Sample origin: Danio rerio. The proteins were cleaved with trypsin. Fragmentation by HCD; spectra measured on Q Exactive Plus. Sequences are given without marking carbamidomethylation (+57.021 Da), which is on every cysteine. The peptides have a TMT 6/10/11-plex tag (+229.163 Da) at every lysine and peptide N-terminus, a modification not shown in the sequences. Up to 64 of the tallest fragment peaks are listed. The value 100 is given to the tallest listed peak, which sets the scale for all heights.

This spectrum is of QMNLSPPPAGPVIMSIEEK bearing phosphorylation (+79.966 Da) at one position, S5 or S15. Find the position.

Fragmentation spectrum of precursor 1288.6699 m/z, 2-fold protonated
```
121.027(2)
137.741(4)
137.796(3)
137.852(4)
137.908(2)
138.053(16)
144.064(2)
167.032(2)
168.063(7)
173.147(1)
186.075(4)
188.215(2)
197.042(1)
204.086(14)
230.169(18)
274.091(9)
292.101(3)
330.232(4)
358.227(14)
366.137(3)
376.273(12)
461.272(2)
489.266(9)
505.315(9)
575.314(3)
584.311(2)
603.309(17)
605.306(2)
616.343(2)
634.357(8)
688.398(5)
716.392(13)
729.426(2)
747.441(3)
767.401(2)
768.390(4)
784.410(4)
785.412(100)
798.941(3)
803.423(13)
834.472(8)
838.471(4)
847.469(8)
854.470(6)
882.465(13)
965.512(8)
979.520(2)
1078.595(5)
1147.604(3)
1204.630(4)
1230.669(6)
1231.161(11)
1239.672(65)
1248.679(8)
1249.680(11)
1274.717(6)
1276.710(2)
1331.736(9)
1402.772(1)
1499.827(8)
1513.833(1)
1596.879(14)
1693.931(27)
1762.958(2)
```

Answer: S5 (QMNLS[Phospho]PPPAGPVIMSIEEK). When tested against y10 at 1331.736, y13 at 1596.879 and y14 at 1693.931, the placement at S5 holds and the placement at S15 does not.

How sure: 99%
Interpreted peaks:
230.169  intact tag
330.232  a1
358.227  b1
376.273  y1
461.272  a2
489.266  b2
505.315  y2
575.314  a3
603.309  b3
616.343  y3-H2O
634.357  y3
688.398  a4
716.392  b4
729.426  y4-H2O
747.441  y4
785.412  b5-H3PO4
798.941  y13++
834.472  y5
838.471  y14-H2O++
847.469  y14++
882.465  b6-H3PO4
965.512  y6
979.520  b7-H3PO4
1078.595  y7
1147.604  b9-H3PO4
1204.630  b10-H3PO4
1239.672  precursor-H3PO4++
1274.717  y9
1331.736  y10
1402.772  y11
1499.827  y12
1513.833  b13-H3PO4
1596.879  y13
1693.931  y14
1762.958  y15-H3PO4